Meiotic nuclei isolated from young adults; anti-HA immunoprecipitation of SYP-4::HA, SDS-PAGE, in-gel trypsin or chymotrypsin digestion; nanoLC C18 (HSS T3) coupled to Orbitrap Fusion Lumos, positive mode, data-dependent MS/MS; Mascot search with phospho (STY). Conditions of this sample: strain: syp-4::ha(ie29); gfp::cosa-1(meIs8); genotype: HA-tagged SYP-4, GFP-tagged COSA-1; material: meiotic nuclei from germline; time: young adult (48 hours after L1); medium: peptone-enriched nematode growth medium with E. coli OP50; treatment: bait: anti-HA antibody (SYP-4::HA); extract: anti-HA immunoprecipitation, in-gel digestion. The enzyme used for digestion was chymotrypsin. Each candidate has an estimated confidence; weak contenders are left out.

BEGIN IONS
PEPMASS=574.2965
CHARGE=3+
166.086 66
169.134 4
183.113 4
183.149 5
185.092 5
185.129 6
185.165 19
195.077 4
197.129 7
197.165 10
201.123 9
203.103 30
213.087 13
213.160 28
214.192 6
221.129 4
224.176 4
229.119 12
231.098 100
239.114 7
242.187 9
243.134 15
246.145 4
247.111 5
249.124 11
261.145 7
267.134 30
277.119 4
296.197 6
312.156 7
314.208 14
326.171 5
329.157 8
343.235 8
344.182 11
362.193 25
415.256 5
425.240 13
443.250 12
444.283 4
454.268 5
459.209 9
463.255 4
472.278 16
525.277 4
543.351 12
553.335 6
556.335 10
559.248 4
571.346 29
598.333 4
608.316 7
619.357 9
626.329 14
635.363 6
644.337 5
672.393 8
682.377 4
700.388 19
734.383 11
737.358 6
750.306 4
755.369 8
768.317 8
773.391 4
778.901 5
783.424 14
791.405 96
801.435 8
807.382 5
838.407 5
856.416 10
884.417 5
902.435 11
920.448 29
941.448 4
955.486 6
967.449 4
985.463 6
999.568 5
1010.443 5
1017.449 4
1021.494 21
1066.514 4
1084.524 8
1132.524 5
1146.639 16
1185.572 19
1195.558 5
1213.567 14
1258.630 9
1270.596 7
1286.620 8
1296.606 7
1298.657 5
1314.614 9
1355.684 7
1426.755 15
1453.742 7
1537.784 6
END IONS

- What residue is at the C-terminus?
  Phenylalanine (F).

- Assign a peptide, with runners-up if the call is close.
  KITEVETEGDRPVTF [secure]

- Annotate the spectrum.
  166.09 [y1] | 267.13 [y2] | 463.26 [y4] | 619.36 [y5] | 734.38 [y6] | 791.41 [y7] | 920.45 [y8] | 1021.49 [y9] | 242.19 [b2] | 343.24 [b3] | 472.28 [b4] | 571.35 [b5] | 700.39 [b6] | 801.44 [b7] | 1258.63 [b11] | 1355.68 [b12] | 249.12 [y2-H2O] | 773.39 [y7-H2O] | 902.44 [y8-H2O] | 1132.52 [y10-H2O] | 224.18 [b2-H2O] | 454.27 [b4-H2O] | 553.34 [b5-H2O] | 682.38 [b6-H2O] | 783.42 [b7-H2O] | 1084.52 [b10-H2O] | 1537.78 [b14-H2O] | 214.19 [a2] | 444.28 [a4] | 543.35 [a5] | 672.39 [a6] | 326.17 [internal-ITE-H2O] | 329.16 [internal-GDR] | 344.18 [internal-ITE] | 443.25 [internal-ITEV] | 459.21 [internal-TEVE]

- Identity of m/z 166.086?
  m/z 166.086 is labelled y1, which refers to the last residue (F), charge 1+.

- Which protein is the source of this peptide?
  Spliceosome-associated protein CWC27 homolog (cyn-16, Q9XXI7), residues 145 to 159 (other genes whose proteins hold it: 1).

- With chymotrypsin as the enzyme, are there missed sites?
  Zero.